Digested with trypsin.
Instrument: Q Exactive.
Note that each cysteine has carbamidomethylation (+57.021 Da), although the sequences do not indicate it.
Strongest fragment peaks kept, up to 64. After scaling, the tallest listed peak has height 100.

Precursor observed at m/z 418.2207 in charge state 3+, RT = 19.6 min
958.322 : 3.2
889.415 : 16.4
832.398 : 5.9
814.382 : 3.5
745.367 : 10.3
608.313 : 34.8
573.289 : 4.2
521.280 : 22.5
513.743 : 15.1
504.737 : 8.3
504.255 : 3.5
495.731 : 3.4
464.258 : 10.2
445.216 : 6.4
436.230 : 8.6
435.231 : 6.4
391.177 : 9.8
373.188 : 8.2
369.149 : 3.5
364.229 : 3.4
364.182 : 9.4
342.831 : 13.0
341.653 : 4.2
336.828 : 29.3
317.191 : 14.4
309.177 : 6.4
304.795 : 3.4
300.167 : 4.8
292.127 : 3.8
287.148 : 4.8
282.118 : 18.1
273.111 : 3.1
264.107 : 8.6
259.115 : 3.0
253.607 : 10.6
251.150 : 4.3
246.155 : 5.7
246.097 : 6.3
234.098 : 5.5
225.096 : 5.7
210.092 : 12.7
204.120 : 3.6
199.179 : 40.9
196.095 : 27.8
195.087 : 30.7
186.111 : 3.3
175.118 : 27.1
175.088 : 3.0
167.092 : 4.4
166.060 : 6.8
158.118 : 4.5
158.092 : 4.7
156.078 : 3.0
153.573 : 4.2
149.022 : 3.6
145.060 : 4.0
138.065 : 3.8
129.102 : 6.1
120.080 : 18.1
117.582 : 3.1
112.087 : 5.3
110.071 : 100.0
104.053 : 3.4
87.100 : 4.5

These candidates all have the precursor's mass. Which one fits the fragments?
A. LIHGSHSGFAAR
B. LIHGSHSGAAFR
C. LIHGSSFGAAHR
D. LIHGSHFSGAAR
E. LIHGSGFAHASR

A

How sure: 99%
Annotation:
110.071,imm(H)
112.087,imm(R-NH3)
120.080,imm(F)
145.060,int(GS)
158.092,y1-NH3
167.092,int(HG-CO)
175.118,y1
195.087,int(HG)
199.179,a2
225.096,int(SH)
246.155,y2
251.150,int(IH)
264.107,int(HGS-H2O)
282.118,int(HGS)
292.127,int(SGF)
300.167,y3-NH3
317.191,y3
342.831,y10 3+
364.182,y7-H2O 2+
364.229,b3
369.149,int(GSHS)
373.188,y7 2+
445.216,y9 2+
464.258,y4
504.255,b10 2+
504.737,y10-H2O 2+
513.743,y10 2+
521.280,y5
608.313,y6
745.367,y7
814.382,y8-H2O
832.398,y8
889.415,y9